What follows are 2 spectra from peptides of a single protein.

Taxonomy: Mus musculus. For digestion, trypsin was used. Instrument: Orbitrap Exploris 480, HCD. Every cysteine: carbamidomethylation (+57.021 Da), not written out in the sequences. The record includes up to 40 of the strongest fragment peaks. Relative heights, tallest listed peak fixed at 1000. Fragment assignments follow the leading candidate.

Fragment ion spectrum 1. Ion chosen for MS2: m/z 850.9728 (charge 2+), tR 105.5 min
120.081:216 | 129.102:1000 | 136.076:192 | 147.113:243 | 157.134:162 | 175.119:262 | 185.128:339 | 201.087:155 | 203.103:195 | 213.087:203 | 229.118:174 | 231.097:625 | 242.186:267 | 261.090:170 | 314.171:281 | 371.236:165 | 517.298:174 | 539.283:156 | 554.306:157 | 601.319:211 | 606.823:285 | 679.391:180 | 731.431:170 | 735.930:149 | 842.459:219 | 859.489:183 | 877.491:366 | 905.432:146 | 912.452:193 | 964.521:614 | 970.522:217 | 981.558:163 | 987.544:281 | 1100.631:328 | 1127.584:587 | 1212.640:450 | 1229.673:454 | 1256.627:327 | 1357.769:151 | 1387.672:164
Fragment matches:
- y(1)-H2O, 129.102
- y(1), 147.113
- a(2), 203.103
- b(2)-H2O, 213.087
- b(2), 231.097
- y(2)-H2O, 242.186
- y(4), 517.298
- b(5), 601.319
- y(10)-NH3 2+, 606.823
- y(11) 2+, 679.391
- y(6), 731.431
- y(12) 2+, 735.930
- b(7), 842.459
- y(7), 859.489
- b(8), 970.522
- y(8), 987.544
- y(9), 1100.631
- y(10)-NH3, 1212.640
- y(10), 1229.673
- y(11), 1357.769
Best candidate: TELKELQQTLEQLK - 0.99
Further peaks fit a co-eluting peptide: IAEMEYSGANSIFLR [z=2] - y(1) 175.119, b(2) 185.128, b(3) 314.171, y(8) 877.491, y(9) 964.521, y(10) 1127.584, y(11) 1256.627, y(12) 1387.672

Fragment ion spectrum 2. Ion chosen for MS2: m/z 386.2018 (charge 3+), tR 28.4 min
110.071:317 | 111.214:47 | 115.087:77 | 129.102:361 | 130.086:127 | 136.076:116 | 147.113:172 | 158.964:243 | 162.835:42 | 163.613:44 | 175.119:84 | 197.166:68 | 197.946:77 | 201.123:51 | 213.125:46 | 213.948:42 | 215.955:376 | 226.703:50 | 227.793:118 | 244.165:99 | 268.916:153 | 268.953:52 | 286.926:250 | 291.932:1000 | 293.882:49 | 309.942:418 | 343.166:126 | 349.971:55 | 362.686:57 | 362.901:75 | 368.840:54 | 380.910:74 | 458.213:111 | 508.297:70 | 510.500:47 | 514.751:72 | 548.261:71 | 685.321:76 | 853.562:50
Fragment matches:
- Imm-H, 110.071
- y(1)-H2O, 129.102
- y(1)-NH3, 130.086
- y(1), 147.113
- y(6) 2+, 343.166
- b(6) 2+, 362.686
- y(8) 2+, 458.213
- y(9) 2+, 514.751
- y(5), 548.261
- y(6), 685.321
Best candidate: KLTEHDQASK - 0.99

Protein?
Nuclear mitotic apparatus protein 1 (Numa1, E9Q7G0).